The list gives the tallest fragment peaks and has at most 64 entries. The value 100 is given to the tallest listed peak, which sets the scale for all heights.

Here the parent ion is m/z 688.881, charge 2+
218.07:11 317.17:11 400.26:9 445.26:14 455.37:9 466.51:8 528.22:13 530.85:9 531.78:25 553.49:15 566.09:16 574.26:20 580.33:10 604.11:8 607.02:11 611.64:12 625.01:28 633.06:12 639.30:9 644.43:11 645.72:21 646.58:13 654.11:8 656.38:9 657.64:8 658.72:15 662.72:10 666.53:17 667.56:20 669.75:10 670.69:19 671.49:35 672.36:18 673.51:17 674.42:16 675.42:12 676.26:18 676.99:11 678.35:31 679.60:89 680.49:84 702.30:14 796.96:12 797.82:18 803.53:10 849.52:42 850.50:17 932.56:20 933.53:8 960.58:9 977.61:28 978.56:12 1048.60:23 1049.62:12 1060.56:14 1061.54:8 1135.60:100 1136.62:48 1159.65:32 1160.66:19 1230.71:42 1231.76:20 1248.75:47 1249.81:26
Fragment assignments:
m/z 1135.60: y10
m/z 679.60: precursor-H2O++
m/z 1136.62: y10 M+1
m/z 1248.75: y11
m/z 1230.71: b11
m/z 849.52: y7
m/z 1159.65: b10
m/z 625.01: y11++
m/z 977.61: y8
m/z 1249.81: y11 M+1
m/z 1048.60: y9
m/z 932.56: b8
m/z 1231.76: b11 M+1
m/z 574.26: y5
m/z 1160.66: b10 M+1
m/z 850.50: y7 M+1
m/z 1060.56: b9
m/z 445.26: y4
m/z 702.30: y6
m/z 1049.62: y9 M+1
m/z 978.56: y8 M+1
m/z 218.07: y2
m/z 317.17: y3
m/z 803.53: b7
m/z 960.58: y8-NH3
m/z 400.26: b4
m/z 1061.54: b9 M+1
m/z 933.53: b8 M+1
Call: KLSAQFQEQVAK (firm)
Chemical formula: C61H101N17O19
Calculated mass: 1375.7460 Da
Explained intensity: 55%
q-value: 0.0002
Protein match: Proton pump-interactor 1 (CHLRE_03g194350v5, A0A2K3DYI3)
Protein positions: 82-93
Species: Chlamydomonas reinhardtii
Measured neutral mass: 1375.747 Da
Residues whose order the peaks leave open: none

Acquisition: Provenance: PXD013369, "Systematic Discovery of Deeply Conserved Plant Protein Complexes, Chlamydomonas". The sample originates from Chlamydomonas reinhardtii. The peptides come from proteins digested with trypsin. Fragment masses are of low resolution, good to about 0.5 m/z.